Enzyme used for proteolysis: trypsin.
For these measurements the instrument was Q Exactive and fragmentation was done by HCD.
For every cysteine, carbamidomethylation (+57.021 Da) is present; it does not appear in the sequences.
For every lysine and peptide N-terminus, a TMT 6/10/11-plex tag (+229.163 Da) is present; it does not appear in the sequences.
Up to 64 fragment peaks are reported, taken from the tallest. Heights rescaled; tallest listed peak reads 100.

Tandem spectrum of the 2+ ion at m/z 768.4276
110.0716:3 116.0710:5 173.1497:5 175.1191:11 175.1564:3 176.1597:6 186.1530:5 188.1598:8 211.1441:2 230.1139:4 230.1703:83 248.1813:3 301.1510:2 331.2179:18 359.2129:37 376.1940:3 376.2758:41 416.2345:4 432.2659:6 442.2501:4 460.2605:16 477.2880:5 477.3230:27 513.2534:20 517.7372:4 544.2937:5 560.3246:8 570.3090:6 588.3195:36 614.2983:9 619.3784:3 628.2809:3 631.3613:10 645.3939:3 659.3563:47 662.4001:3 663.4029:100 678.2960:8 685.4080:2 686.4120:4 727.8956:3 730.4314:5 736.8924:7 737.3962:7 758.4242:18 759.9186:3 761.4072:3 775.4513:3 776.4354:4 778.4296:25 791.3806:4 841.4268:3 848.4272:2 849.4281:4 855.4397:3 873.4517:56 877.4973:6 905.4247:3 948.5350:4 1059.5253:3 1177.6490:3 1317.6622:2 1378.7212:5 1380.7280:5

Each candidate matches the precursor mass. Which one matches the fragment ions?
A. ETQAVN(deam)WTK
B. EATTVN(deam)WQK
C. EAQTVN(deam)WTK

Selected: A, ETQAVN(deam)WTK. How many b and y ions match? 14 for A, 3 for B and 11 for C.

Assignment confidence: 0.99
Peak labels: y1 376.28, y2 477.32, y3 663.40, y4 778.43, y5 877.50, y6 948.54, y8 1177.65, b1 359.21, b2 460.26, b3 588.32, b4 659.36, b5 758.42, b6 873.45, b7 1059.53, y3-H2O 645.39, y4-NH3 761.41, b2-H2O 442.25, b3-H2O 570.31, b6-H2O 855.44, a1 331.22, a2 432.27, a3 560.32, a4 631.36, a5 730.43, precursor-NH3++ 759.92, int TQ 230.11, int TQA 301.15, whole tag 230.17